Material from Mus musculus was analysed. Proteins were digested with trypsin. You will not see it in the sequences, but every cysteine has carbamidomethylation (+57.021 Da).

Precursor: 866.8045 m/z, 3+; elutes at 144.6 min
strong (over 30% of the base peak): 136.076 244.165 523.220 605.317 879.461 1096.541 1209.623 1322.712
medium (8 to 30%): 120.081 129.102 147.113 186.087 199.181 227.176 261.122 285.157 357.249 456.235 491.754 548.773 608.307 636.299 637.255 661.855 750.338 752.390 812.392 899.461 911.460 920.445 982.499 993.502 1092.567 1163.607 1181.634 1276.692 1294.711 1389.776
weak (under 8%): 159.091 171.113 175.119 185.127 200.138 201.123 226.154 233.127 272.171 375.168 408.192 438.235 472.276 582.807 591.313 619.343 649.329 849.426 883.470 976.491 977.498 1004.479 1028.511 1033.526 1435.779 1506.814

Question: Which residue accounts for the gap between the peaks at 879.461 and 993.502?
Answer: A residue mass of 114.043, that of asparagine (N), matches the observed gap of 114.041.

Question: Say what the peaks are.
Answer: 120.081 -> imm. F | 129.102 -> y1-H2O | 136.076 -> imm. Y | 147.113 -> y1 | 171.113 -> int VA | 185.127 -> int IA | 186.087 -> int AN | 199.181 -> int IL-CO | 226.154 -> y2-H2O | 227.176 -> int IL | 233.127 -> int PY-CO | 244.165 -> y2 | 261.122 -> int PY | 285.157 -> int VAN | 357.249 -> y3 | 375.168 -> int NPY | 408.192 -> int PYF | 456.235 -> b7²⁺ | 472.276 -> y4 | 491.754 -> b8²⁺ | 523.220 -> int PYFD | 548.773 -> b9²⁺ | 605.317 -> b10²⁺ | 619.343 -> y5 | 636.299 -> int PYFDI | 649.329 -> b5 | 661.855 -> b11²⁺ | 812.392 -> b6 | 879.461 -> y7 | 883.470 -> a7 | 911.460 -> b7 | 982.499 -> b8 | 993.502 -> y8 | 1092.567 -> y9 | 1096.541 -> b9 | 1163.607 -> y10 | 1181.634 -> a10 | 1209.623 -> b10 | 1276.692 -> y11 | 1294.711 -> a11 | 1322.712 -> b11 | 1389.776 -> y12 | 1435.779 -> b12

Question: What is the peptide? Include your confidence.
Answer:
* DRIYTYVANILIAVNPYFDIPK (almost certain, 99%)

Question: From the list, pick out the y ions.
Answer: y1, y2, y3, y4, y5, y7, y8, y9, y10, y11 and y12.

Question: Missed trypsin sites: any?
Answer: Number missed: 1, directly after R2.

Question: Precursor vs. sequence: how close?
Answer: m/z (calc) = 866.8037; error = +0.9 ppm.

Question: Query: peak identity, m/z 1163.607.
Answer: m/z: 1163.607 | Ion: y10 | Description: the last 10 residues (AVNPYFDIPK), charge 1+